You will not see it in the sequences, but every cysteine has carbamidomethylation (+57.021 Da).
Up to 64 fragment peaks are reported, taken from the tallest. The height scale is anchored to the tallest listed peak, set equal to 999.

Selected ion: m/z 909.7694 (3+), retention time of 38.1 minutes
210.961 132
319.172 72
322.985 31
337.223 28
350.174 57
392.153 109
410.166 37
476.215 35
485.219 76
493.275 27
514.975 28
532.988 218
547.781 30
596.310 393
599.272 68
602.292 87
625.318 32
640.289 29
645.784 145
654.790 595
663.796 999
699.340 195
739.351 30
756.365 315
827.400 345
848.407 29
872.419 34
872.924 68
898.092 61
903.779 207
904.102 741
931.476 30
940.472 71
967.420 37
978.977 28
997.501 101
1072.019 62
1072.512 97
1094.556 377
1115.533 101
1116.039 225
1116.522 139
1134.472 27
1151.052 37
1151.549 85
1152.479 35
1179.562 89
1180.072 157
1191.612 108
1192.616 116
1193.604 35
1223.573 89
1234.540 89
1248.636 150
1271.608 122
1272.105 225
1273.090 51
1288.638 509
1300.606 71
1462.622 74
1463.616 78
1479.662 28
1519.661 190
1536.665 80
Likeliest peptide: QGPSGASGERGPPGPM[Oxidation]GPPGLAGPPGESGR, probability 85% / QGPSGASGERGPP[Oxidation]GPMGPPGLAGPPGESGR, probability 10%
Modified residues: oxidation on M16
Elemental formula: C113H179N37O40S
Monoisotopic mass: 2726.2831 Da
Precursor mass error: +1.2 ppm
Backbone bonds with an ion: 17 of 29
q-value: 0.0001
Source protein: Collagen alpha-1(I) chain (COL1A1, P02452)
Location: 985-1014
Organism: Homo sapiens
Order taken from the database: Q1-G2, P3-S4, G8-E9, R10-G11, P12-M16, P25-E27, S28-R30
Identified fragments (first sequence): y3 at 319.172 | y7(2+) at 350.174 | b5-NH3 at 410.166 | int. PPGLAG at 493.275 | y12(2+) at 547.781 | y13(2+) at 596.310 | y6 at 602.292 | y7 at 699.340 | y8 at 756.365 | y9 at 827.400 | y19(2+) at 872.419 | y19(2+) iso1 at 872.924 | precursor-NH3(3+) at 904.102 | y10 at 940.472 | b11-NH3 at 967.420 | y21(2+) at 978.977 | y11 at 997.501 | y23(2+) at 1072.019 | y23(2+) iso1 at 1072.512 | y12 at 1094.556 | y24(2+) at 1115.533 | y24(2+) iso1 at 1116.039 | y25(2+) at 1151.052 | y25(2+) iso1 at 1151.549 | y26(2+) at 1179.562 | y26(2+) iso1 at 1180.072 | y13 at 1191.612 | y13 iso1 at 1192.616 | y14 at 1248.636 | y28(2+) at 1271.608 | y28(2+) iso1 at 1272.105 | b16-NH3 at 1462.622 | b16-NH3 iso1 at 1463.616 | b16 at 1479.662 | b17-NH3 at 1519.661 | b17 at 1536.665

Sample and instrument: The material is from Homo sapiens. Sample conditions: material: aortic valve leaflet; extract: 4 M guanidine hydrochloride extract (core matrisome), deglycosylated. Peptides were generated by digestion with trypsin. Mass spectrometer Q Exactive HF, fragmentation HCD.